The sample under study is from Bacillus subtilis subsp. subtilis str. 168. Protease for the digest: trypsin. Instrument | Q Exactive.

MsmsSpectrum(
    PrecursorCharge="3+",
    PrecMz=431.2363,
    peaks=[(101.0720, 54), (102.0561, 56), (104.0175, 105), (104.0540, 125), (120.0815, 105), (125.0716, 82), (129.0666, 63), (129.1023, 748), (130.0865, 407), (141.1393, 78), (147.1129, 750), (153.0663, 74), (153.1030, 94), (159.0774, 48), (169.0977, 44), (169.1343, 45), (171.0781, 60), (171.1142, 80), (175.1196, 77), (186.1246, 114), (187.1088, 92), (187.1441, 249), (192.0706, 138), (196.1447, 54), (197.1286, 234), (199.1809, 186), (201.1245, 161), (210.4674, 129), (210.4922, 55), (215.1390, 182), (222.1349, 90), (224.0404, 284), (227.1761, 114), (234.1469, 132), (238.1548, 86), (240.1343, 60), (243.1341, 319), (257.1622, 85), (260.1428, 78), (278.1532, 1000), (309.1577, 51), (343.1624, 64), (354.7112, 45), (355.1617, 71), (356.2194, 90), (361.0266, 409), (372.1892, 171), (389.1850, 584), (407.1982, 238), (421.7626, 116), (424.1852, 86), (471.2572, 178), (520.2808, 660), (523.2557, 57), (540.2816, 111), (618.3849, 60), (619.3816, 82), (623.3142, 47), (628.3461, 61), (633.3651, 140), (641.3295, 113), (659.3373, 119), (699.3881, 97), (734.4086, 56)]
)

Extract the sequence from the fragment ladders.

The precursor sits at m/z 431.2363 with charge 3+, so the neutral mass is 1290.687 Da.

Stepping through the y ions from the C-terminus, beginning from water plus a proton (19.018):
y1 147.1129: +128.0951 = K
y2 278.1532: +131.0403 = M
y3 407.1982: +129.0450 = E
y4 520.2808: +113.0826 = L/I
y5 633.3651: +113.0843 = L/I
y6 734.4086: +101.0435 = T
Subtracting the last y ion from MH+: 557.29 = residues not identified by this step

The b ions, taken from the N-terminus, build up from a proton (1.007):
b2 257.1622: +256.1549 = maybe K + Q; order not shown
b3 372.1892: +115.0270 = D
b4 471.2572: +99.0680 = V
b6 659.3373: +188.0801 = maybe G + M, or S + T; order not shown

Given the precursor mass, the b ion at 471.2572 and the y ion at 734.4086 break bonds that are 87.04 apart: S

The steps fix [256.1549 Da]DVSTLLEMK, where a mass stands for residues that they leave open. L stands for leucine or isoleucine, which have the same mass.

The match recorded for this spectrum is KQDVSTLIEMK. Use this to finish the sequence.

256.1549: KQ, 256.154 by calculation
Whole peptide: calculated 1290.685 Da, measured 1290.687.

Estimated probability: 99%
Ion assignments: 278.1532 is y2, 147.1129 is y1, 129.1023 is y1-H2O, 520.2808 is y4, 389.1850 is y3-H2O, 130.0865 is y1-NH3, 243.1341 is int. IE, 187.1441 is int. TL-CO, 407.1982 is y3, 197.1286 is int. TL-H2O, 199.1809 is int. LI-CO, 215.1390 is int. TL, 471.2572 is b4, 372.1892 is b3, 633.3651 is y5, 104.0540 is M immonium, 659.3373 is b6, 227.1761 is int. LI, 641.3295 is b6-H2O, 540.2816 is b5-H2O, 187.1088 is int. VS, 356.2194 is int. LIE, 257.1622 is b2, 260.1428 is y2-H2O, 355.1617 is b3-NH3, 343.1624 is int. QDV, 240.1343 is b2-NH3, 102.0561 is E immonium, 734.4086 is y6, 101.0720 is Q immonium, 169.0977 is int. VS-H2O